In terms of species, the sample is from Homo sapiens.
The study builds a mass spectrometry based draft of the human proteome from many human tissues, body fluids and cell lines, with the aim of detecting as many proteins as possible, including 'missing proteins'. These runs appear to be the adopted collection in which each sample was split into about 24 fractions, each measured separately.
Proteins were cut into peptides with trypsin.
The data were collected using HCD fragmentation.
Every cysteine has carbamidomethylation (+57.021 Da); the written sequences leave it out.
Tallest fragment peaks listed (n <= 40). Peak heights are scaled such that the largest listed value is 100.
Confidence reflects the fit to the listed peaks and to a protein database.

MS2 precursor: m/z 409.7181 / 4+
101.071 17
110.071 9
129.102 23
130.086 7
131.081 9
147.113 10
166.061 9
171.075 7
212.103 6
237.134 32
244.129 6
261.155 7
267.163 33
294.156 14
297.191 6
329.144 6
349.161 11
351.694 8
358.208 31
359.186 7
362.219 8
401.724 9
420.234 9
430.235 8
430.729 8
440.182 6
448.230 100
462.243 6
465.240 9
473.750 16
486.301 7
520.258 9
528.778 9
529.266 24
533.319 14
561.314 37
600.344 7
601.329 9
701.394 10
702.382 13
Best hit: VHGPGIQ(+0.98)SGTTNKPNK
Assignment confidence: 55%
Close rivals: VHGPGIQSGTTNKPNK as its M+1 isotope 40%
Deamidation and a 13C precursor both add about 1 Da.
Neutral mass: 1634.843 Da
Labelled peaks under the best match: 448.230 = b_5; 561.314 = b_6; 237.134 = b_2; 358.208 = y_3; 529.266 = y_10-18^2; 129.102 = y_1-18; 473.750 = y_9^2; 294.156 = b_3; 533.319 = a_6; 349.161 = int HGPG; 701.394 = y_6; 147.113 = y_1; 420.234 = a_5; 401.724 = y_7^2; 110.071 = immonium H; 465.240 = y_9-17^2; 131.081 = y_2^2; 430.235 = y_8^2; 486.301 = y_4; 600.344 = y_5; 130.086 = y_1-17; 261.155 = y_2; 359.186 = y_10^3; 244.129 = y_2-17; 212.103 = int PN